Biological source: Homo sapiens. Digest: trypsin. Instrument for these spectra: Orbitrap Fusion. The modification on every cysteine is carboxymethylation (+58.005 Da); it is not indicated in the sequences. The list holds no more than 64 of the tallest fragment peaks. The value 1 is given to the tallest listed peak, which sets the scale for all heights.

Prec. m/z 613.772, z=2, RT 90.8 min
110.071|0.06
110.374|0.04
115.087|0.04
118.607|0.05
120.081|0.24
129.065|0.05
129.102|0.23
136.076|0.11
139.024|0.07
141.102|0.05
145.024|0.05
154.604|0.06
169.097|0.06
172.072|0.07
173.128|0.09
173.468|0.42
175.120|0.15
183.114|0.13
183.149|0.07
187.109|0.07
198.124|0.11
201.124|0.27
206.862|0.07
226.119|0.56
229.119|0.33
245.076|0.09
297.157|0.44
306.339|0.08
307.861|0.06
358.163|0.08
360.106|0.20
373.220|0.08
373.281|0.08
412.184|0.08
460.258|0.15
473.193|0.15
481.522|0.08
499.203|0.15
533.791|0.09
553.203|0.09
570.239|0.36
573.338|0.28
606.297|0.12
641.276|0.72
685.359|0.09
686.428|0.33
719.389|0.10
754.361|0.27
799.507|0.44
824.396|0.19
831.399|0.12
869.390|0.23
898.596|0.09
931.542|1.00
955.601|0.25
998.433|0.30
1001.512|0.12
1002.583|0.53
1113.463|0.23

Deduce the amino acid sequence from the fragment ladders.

The precursor, m/z 613.772 with charge state 2+, has neutral mass 1225.529 Da.

y ions: C-terminus first, starting mass water plus a proton (19.018):
y1 175.120: +156.102 = R
y3 499.203: +324.083 = a gap that fits C(+58.01) + Y (order open)
y4 570.239: +71.036 = A
y5 641.276: +71.037 = A
y6 754.361: +113.085 = L/I
y7 869.390: +115.029 = D
y8 998.433: +129.043 = E
y9 1113.463: +115.030 = D
Taking the last y ion from MH+ leaves 113.07 = L/I

Start at 1.007 (a proton) and follow the b series from the N-terminus:
b2 229.119: +228.112 = a gap that fits D + L/I, or E + V, or M + P (order open)
b3 358.163: +129.044 = E
b4 473.193: +115.030 = D

Putting the steps together: LDEDLAA[324.083 Da]R. This is not a full sequence. Leu and Ile weigh the same, so both are written L.

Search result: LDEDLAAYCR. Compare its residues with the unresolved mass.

- YC[Carboxymethyl]: calculated 324.078, observed 324.083
The whole peptide comes to 1225.529 Da, against 1225.529 measured.

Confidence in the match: 0.99
Peak annotations: y1 at 175.120, y3 at 499.203, y4 at 570.239, y5 at 641.276, y6 at 754.361, y7 at 869.390, y8 at 998.433, y9 at 1113.463, b2 at 229.119, b3 at 358.163, b4 at 473.193, a2 at 201.124, DED internal at 360.106, imm. Y at 136.076
Probably co-isolated: NGTGVLILSPTR (2+, m/z 614.36): b2 at 172.072, y3 at 373.220, y4 at 460.258, y5 at 573.338, y6 at 686.428, y7 at 799.507, y9 at 955.601